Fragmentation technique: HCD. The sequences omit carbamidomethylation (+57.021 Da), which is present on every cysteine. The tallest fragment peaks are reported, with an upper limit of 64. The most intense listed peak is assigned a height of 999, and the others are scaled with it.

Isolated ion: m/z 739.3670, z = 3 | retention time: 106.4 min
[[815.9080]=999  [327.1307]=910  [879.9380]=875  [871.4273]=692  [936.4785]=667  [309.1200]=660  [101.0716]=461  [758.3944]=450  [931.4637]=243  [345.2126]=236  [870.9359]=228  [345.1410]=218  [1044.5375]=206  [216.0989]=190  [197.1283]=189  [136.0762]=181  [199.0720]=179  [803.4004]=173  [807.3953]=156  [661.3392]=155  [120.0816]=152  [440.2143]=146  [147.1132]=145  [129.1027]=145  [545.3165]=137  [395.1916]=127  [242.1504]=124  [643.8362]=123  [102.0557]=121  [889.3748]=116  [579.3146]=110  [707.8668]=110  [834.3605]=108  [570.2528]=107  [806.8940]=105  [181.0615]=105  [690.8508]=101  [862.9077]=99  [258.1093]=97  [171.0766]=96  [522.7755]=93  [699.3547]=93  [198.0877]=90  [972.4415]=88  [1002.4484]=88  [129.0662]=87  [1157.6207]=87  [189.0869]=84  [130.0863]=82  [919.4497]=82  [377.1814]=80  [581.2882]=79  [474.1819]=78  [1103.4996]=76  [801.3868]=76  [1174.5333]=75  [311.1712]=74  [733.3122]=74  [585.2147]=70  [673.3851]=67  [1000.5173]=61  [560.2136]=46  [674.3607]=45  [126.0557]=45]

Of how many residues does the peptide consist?
A total of 18 residues.

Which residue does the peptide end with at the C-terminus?
Lysine, K.

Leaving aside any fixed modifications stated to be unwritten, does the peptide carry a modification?
No, there is none to report.

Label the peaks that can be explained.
{"y1": 147.1132, "y4": 545.3165, "y5": 674.3607, "y6": 803.4004, "y7": 931.4637, "y8": 1044.5375, "y8 2+": 522.7755, "y9": 1157.6207, "y9 2+": 579.3146, "y10 2+": 643.8362, "y11 2+": 707.8668, "y12 2+": 758.3944, "y13 2+": 815.9080, "y14 2+": 879.9380, "y15 2+": 936.4785, "y16 2+": 1000.5173, "b3": 345.1410, "y1-H2O": 129.1027, "y1-NH3": 130.0863, "y11-NH3 2+": 699.3547, "y13-H2O 2+": 806.8940, "y13-NH3 2+": 807.3953, "y14-H2O 2+": 870.9359, "y14-NH3 2+": 871.4273, "b2-H2O": 199.0720, "b3-H2O": 327.1307, "b4-H2O": 440.2143, "a1": 102.0557, "a2": 189.0869, "internal SQ-H2O": 198.0877, "internal SQ": 216.0989, "internal QL": 242.1504, "internal QE": 258.1093, "internal DTQE": 474.1819, "imm Q": 101.0716}

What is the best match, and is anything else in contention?
* ESQLQDTQELLQEENRQK, probability 99%

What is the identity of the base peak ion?
m/z 815.9080 is identified as y13 2+, representing the last 13 residues (DTQELLQEENRQK), charge 2+.

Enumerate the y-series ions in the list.
y1, y4, y5, y6, y7, y8, y9, y10, y11, y12, y13, y14, y15 and y16.

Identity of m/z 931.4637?
At m/z 931.4637: y7, corresponding to the last 7 residues (QEENRQK), charge 1+.

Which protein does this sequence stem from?
Myosin-9 (MYH9, P35579), residues 1307 to 1324.